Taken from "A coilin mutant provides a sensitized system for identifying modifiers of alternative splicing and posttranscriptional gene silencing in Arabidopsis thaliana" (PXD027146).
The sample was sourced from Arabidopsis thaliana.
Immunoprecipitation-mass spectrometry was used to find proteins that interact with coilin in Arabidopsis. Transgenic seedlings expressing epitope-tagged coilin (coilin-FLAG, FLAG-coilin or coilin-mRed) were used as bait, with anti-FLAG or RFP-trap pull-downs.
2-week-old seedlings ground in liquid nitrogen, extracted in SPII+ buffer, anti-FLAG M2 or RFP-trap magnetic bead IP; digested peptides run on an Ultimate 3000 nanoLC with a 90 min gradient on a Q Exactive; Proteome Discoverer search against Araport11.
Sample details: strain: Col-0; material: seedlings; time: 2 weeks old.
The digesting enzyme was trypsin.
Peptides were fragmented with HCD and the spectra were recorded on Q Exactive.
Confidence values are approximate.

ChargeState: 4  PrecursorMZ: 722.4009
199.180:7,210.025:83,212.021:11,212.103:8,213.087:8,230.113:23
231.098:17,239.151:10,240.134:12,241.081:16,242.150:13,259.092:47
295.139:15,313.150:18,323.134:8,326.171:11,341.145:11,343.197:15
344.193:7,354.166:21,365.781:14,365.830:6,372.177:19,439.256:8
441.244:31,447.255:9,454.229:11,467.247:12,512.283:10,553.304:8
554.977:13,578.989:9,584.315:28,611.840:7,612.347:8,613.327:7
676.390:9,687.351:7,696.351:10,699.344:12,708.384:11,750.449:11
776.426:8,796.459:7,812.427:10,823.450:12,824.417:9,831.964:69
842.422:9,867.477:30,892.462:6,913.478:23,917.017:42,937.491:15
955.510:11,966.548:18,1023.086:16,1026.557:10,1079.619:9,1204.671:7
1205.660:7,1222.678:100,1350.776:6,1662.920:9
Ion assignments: {"y11": 1222.68, "y15^2+": 831.96, "b2": 259.09, "y17^2+": 917.02, "int. PSQK": 441.24, "y16^2+": 867.48, "y5": 584.32, "int. QT": 230.11, "y8": 913.48, "b3-H2O": 354.17, "b3": 372.18, "int. PSQ": 313.15, "y18^2+": 966.55, "a2": 231.10, "b2-H2O": 241.08, "y19^2+": 1023.09, "int. LQT": 343.20, "b8-H2O": 937.49, "int. PSQ-H2O": 295.14, "int. LQ": 242.15, "y15^3+": 554.98, "y6": 699.34, "b4-H2O": 467.25, "y15-NH3^2+": 823.45, "b8": 955.51, "y9": 1026.56, "y7": 812.43, "b6-H2O": 696.35, "y15": 1662.92, "b7": 842.42, "y4": 447.26, "b7-H2O": 824.42, "y11^2+ iso1": 612.35, "int. QT-H2O": 212.10, "int. SQK": 344.19, "y11^2+": 611.84, "b5": 613.33, "y11-H2O": 1204.67, "y11-NH3": 1205.66, "y12": 1350.78}
Proposed sequence: EELLQTQLVVAPSQKPVITIDHQATK (99%)
Calculated mass: 2885.5862 Da
Mass error: -4.1 ppm
Explained intensity: 72%
Taxon: Arabidopsis thaliana
Precursor neutral mass: 2885.574 Da